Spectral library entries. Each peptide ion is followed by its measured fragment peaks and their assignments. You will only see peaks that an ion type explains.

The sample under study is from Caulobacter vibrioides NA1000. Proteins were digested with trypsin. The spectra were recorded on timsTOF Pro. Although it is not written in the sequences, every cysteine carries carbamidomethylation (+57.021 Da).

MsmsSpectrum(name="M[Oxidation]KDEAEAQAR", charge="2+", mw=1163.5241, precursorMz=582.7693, data=[(212.139, 21, "b_2-CH4SO"), (276.139, 17, "b_2"), (327.166, 25, "b_3-CH4SO"), (373.156, 21, "b_3-H2O"), (374.213, 16, "y_3"), (391.167, 45, "b_3"), (401.165, 29, "int EAEA"), (445.251, 68, "y_4"), (500.741, 23, "y_9-NH3(2+)"), (520.205, 50, "b_4"), (573.762, 31, "parent-H2O(2+)"), (574.254, 38, "parent-NH3(2+)"), (574.296, 142, "y_5"), (591.241, 31, "b_5"), (645.332, 132, "y_6"), (756.365, 22, "y_7-H2O"), (774.374, 198, "y_7"), (889.401, 260, "y_8"), (1017.497, 60, "y_9"), (1164.532, 1000, "parent")])
Probability: 99%

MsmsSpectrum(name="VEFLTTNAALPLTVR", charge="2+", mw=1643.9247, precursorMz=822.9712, data=[(358.182, 97, "b_3-H2O"), (376.186, 364, "b_3"), (585.372, 1000, "y_5"), (590.315, 163, "b_5"), (698.459, 216, "y_6"), (787.404, 72, "b_7-H2O"), (840.531, 294, "y_8"), (876.441, 92, "b_8"), (954.572, 154, "y_9"), (1055.616, 408, "y_10"), (1156.683, 100, "y_11"), (1399.822, 164, "y_13-NH3")])
Probability: 99%

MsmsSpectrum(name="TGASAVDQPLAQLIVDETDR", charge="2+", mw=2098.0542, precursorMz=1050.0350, data=[(388.185, 18, "b_5"), (391.189, 22, "y_3"), (459.260, 30, "a_6"), (469.242, 41, "b_6-H2O"), (487.245, 92, "b_6"), (520.231, 12, "y_4"), (584.267, 24, "b_7-H2O"), (602.280, 59, "b_7"), (635.262, 50, "y_5"), (712.323, 61, "b_8-H2O"), (716.320, 13, "y_6-H2O"), (730.342, 95, "b_8"), (734.341, 56, "y_6"), (847.417, 82, "y_7"), (960.511, 21, "y_8"), (993.492, 23, "b_11-H2O"), (1088.552, 18, "y_9"), (1159.607, 20, "y_10"), (1369.740, 57, "y_12"), (1612.838, 12, "y_14"), (2099.064, 1000, "parent")])
Probability: 99%

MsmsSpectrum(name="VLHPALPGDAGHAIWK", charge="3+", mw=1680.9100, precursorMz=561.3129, data=[(235.117, 130, "int HP"), (270.106, 89, "int PGD"), (282.182, 93, "int PAL"), (332.209, 187, "b_3-H2O"), (333.190, 192, "y_2"), (337.164, 78, "int AGHA"), (350.219, 536, "b_3"), (419.240, 66, "int LHPA"), (446.275, 144, "y_3"), (517.307, 289, "y_4"), (535.223, 130, "int PGDAGH"), (631.391, 316, "b_6"), (711.394, 197, "y_6"), (897.450, 76, "y_8"), (954.482, 164, "y_9"), (1051.535, 1000, "y_10"), (1236.639, 70, "b_13"), (1332.710, 261, "y_13"), (1349.741, 82, "b_14"), (1451.759, 219, "y_14-H2O")])
Probability: 99%